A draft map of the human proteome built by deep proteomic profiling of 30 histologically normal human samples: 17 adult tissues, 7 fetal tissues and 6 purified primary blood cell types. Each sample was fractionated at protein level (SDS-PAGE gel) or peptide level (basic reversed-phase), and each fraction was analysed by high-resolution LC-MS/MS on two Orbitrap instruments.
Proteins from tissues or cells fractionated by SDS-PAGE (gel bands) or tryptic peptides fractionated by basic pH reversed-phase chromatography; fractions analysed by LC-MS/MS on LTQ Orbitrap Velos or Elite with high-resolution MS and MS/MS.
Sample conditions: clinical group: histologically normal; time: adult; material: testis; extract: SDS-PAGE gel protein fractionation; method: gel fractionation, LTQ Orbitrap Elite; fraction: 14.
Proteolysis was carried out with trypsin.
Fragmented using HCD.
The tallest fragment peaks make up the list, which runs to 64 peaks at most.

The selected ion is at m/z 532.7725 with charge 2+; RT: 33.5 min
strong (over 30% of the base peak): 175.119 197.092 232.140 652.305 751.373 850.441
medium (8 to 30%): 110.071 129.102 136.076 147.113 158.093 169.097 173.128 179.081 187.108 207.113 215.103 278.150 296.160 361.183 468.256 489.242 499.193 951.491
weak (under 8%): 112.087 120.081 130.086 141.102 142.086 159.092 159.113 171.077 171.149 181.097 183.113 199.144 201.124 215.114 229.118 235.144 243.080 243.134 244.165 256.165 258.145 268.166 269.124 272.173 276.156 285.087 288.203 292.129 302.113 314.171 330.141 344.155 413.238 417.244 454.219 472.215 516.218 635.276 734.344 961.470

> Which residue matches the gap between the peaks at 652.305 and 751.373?
It works out to 99.068, which fits valine (V) (residue mass 99.068).

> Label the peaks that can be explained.
y6 at 751.37; y5 at 652.31; y7 at 850.44; b2-H2O at 197.09; y1 at 175.12; b3-H2O at 296.16; b2 at 215.10; a2 at 187.11; y4 at 489.24; y8 at 951.49; Y immonium at 136.08; y3 at 361.18; int(TV-CO) at 173.13; y1-NH3 at 158.09; b3 at 314.17; y3-NH3 at 344.16; int(TV) at 201.12; y5-NH3 at 635.28; int(VV-CO) at 171.15; y4-NH3 at 472.22; y6-NH3 at 734.34; int(VV) at 199.14; int(YQ) at 292.13; R-NH3 immonium at 112.09; int(TV-H2O) at 183.11; b4 at 413.24

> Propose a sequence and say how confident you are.
[+42.0106]-ATVVYQGER (confidence 0.99)

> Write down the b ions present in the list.
b2, b3 and b4.

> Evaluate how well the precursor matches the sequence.
Since the calculated m/z is 532.7722, the error works out to +0.6 ppm.

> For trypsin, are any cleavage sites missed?
Zero.

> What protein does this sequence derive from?
Beta-2-glycoprotein 1 (APOH, P02749), residues 271 to 279.